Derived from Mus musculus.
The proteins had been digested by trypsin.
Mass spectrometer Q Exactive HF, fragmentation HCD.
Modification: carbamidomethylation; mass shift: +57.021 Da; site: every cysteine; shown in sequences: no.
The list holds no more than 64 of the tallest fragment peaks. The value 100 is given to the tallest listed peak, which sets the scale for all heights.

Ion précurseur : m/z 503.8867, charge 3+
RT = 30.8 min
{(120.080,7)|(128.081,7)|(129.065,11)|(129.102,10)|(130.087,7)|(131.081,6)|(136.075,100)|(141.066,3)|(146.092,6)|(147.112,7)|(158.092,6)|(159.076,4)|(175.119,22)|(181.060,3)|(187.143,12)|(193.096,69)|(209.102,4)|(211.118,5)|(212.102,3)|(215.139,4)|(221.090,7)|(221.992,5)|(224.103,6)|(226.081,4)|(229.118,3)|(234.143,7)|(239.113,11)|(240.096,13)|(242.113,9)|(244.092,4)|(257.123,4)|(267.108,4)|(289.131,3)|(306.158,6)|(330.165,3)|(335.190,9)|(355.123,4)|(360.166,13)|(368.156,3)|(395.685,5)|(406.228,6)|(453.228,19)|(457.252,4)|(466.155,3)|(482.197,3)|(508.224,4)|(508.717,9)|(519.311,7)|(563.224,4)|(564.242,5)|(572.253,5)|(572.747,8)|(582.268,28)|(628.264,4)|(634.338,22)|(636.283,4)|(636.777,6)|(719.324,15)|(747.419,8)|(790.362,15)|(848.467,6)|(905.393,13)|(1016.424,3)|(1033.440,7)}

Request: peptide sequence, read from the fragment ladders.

The 3+ precursor ion, m/z 503.8867, has neutral mass 1508.638 Da.

y ions, from the C-terminus, starting at water plus a proton (19.018):
y1 175.119: +156.101 = R
y2 306.158: +131.039 = M
y3 453.228: +147.070 = F
y4 582.268: +129.040 = E
y5 719.324: +137.056 = H
y6 790.362: +71.038 = A
y7 905.393: +115.031 = D
y8 1033.440: +128.047 = Q
Final y -> MH+: 476.21 = a gap of unknown composition

Putting the steps together: {476.21}QDAHEFMR. This is not a full sequence.

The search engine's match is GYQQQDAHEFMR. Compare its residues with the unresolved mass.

Gap 476.21 -> GYQQ (476.202)
Total: 1508.647 Da calculated, 1508.638 Da from the precursor.

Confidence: 0.99
Peak annotations:
120.080,immonium F
136.075,immonium Y
158.092,y1-17
175.119,y1
193.096,a2
209.102,AH internal
221.090,b2
239.113,HE-28 internal
244.092,QD internal
257.123,QQ internal
267.108,HE internal
289.131,y2-17
306.158,y2
360.166,y5^2
395.685,y6^2
453.228,y3
508.224,y8-18^2
508.717,y8-17^2
572.253,y9-18^2
572.747,y9-17^2
582.268,y4
636.283,y10-18^2
636.777,y10-17^2
719.324,y5
790.362,y6
905.393,y7
1016.424,y8-17
1033.440,y8
Likely also present: GTTLDLATSK, 2+, precursor 503.77. Ions: y1 147.112, b2 159.076, y2 234.143, y3 335.190, y4 406.228, y5 519.311, y6 634.338, y7 747.419, y8 848.467